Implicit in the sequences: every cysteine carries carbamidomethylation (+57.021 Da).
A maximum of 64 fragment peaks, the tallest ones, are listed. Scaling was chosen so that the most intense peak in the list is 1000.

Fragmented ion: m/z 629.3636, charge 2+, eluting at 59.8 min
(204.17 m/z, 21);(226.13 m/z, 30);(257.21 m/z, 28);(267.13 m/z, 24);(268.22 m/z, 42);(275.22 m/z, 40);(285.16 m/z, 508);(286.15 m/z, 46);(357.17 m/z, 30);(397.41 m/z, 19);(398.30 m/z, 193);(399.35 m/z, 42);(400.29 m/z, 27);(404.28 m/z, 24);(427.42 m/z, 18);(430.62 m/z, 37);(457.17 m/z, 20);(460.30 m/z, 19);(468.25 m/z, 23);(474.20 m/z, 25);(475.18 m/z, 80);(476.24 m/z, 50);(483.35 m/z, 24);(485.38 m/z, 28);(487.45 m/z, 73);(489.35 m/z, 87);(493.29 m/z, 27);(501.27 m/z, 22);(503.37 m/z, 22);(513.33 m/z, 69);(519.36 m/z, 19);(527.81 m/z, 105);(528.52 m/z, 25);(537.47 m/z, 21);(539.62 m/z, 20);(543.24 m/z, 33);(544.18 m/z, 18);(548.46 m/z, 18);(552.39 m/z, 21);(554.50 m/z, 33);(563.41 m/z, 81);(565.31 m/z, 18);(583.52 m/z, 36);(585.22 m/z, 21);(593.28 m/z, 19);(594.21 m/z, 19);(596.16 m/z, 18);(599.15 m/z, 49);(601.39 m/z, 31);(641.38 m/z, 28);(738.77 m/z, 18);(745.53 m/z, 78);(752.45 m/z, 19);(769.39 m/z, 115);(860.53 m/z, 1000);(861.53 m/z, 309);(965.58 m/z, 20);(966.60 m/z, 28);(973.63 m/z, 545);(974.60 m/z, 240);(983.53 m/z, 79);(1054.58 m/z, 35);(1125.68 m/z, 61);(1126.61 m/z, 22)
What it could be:
1. NGIIPLFVEGAK: 0.98
Modified residues: none; Formula: C59H96N14O16; Matched intensity: 70%; Bond coverage: 5 of 11; Species: Trypanosoma cruzi; Stretches of unproven order: N1-I3, P5-F7, G10-K12
Identified fragments:
  275.22 y(3)
  404.28 y(4)
  503.37 y(5)
  860.53 y(8)
  973.63 y(9)
  487.45 y(9)(2+)
  285.16 b(3)
  398.30 b(4)
  983.53 b(9)
  485.38 y(5)-18
  745.53 y(7)-18
  1125.68 y(11)-18
  563.41 y(11)-18(2+)
  267.13 b(3)-18
  268.22 b(3)-17
  965.58 b(9)-18
  966.60 b(9)-17
  399.35 b(4) M+1
  861.53 y(8) M+1
  974.60 y(9) M+1

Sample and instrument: Sample species: Trypanosoma cruzi Dm28c. Experimental condition: strain: Dm28c; genotype: wild type. Digest: trypsin. The spectra were recorded on LTQ Orbitrap XL ETD. Fragment tolerance: 0.5 m/z.